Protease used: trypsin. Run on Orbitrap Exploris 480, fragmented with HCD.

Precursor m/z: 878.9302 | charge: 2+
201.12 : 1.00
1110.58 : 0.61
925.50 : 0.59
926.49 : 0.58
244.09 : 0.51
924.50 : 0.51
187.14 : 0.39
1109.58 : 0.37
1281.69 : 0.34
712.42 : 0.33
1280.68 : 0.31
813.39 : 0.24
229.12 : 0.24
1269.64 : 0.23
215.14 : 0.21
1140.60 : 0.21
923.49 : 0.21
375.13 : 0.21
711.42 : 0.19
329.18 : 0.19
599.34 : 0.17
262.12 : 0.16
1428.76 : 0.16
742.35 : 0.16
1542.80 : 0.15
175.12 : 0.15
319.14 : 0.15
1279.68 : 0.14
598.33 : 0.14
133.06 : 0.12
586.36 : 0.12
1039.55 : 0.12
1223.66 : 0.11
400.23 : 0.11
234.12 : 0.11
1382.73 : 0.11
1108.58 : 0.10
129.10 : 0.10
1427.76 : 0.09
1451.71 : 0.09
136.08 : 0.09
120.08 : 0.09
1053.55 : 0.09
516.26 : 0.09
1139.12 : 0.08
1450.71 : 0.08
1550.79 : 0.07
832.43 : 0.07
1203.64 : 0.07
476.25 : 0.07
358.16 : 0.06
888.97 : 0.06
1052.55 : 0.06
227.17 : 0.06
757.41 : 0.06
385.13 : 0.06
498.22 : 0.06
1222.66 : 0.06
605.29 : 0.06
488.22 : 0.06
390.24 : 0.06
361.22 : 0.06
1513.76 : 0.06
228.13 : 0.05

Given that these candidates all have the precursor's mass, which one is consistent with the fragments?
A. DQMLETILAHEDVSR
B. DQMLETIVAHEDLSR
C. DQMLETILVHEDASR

Candidate A.

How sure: near certain, 99%
Peaks accounted for: 175.12: y1, 244.09: b2, 361.22: y3, 375.13: b3, 476.25: y4, 488.22: b4, 605.29: y5, 742.35: y6, 813.39: y7, 1039.55: y9, 1140.60: y10, 1269.64: y11, 1382.73: y12, 1513.76: y13
Probable second peptide in the scan: TINFGIGQPDLPTPQR (2+), giving 215.14: b2, 329.18: b3, 400.23: y3, 598.33: y5, 711.42: y6, 923.49: y8, 1108.58: y10